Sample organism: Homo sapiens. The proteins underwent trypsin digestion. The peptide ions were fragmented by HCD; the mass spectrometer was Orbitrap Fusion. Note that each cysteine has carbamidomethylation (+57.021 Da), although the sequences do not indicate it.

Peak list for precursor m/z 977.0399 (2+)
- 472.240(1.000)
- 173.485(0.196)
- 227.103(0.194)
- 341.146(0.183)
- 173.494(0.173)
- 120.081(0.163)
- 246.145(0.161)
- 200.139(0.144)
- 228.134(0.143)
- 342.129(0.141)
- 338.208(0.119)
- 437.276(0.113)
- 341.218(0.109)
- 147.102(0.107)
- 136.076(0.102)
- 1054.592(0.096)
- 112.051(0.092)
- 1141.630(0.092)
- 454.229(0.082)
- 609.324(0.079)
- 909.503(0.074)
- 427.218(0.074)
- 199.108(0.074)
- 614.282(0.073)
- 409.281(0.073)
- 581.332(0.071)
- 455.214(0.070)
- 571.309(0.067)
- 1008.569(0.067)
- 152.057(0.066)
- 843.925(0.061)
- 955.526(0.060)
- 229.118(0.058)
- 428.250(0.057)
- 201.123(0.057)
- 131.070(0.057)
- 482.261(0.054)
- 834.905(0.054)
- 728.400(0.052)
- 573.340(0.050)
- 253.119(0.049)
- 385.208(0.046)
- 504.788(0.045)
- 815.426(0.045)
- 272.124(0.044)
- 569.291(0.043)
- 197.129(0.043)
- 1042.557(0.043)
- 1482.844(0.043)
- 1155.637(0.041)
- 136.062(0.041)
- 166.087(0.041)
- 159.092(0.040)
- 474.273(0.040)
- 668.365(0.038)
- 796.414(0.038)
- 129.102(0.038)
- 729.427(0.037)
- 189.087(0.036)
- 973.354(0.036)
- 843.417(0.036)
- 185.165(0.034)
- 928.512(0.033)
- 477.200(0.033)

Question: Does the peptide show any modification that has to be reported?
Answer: No modification to report.

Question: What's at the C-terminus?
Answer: Leucine or isoleucine, symbol L/I.

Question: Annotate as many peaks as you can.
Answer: 246.145 is y2 +NL | 472.240 is y4 +PE | 571.309 is y5 +V | 228.134 is b2 +NL | 341.218 is b3 +I | 428.250 is b4 +S | 909.503 is b9 | 1008.569 is b10 +V | 1155.637 is b11 +F | 229.118 is y2-NH3 | 454.229 is y4-H2O | 455.214 is y4-NH3 | 200.139 is a2 | 341.146 is internal-PEN | 385.208 is internal-DLGV | 474.273 is internal-VFLN | 482.261 is internal-PDLGV | 581.332 is internal-PDLGVV | 120.081 is imm F

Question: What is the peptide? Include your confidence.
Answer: NLISPDLGVVFLNVPENL (very high)

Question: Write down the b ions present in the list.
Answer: b2, b3, b4, b9, b10 and b11.

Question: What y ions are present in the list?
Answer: y2, y4 and y5.